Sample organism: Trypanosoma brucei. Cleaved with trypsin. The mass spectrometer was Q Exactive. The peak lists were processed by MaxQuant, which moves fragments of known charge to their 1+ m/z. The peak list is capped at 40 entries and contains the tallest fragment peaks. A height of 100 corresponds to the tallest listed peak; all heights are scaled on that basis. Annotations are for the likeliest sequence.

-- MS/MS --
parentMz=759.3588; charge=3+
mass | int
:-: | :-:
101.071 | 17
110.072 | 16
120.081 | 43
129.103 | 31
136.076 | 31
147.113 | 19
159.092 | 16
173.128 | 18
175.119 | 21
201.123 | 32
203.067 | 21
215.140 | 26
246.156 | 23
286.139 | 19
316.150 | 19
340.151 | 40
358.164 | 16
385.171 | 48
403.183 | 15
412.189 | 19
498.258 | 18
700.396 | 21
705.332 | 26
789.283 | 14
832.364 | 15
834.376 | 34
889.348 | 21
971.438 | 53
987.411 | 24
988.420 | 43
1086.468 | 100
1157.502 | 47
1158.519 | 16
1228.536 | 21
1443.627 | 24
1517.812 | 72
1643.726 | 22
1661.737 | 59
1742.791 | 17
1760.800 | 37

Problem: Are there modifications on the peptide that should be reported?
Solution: Affirmative: deamidation on N13 and carbamidomethylation on C16.

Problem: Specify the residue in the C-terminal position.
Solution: R, arginine.

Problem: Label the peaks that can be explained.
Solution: 1086.468 y9 | 1661.737 y15 | 971.438 y8 | 385.171 b4-18 | 1157.502 y10 | 120.081 imm F | 1760.800 y16 | 834.376 y7 | 201.123 internal LS | 705.332 y6 | 1443.627 y13 | 246.156 y2 | 1643.726 y15-18 | 1228.536 y11 | 175.119 y1 | 203.067 b2 | 316.150 b3 | 173.128 internal LS-28 | 498.258 b5-18 | 1742.791 y16-18 | 110.072 imm H | 403.183 b4

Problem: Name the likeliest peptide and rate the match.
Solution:
1. SDLSLVFANTAAN[Deamidated]HEC[Carbamidomethyl]GLEAR: confident, 99%

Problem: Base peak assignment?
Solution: At m/z 1086.468: y9, corresponding to the last 9 residues (NHECGLEAR), charge 1+.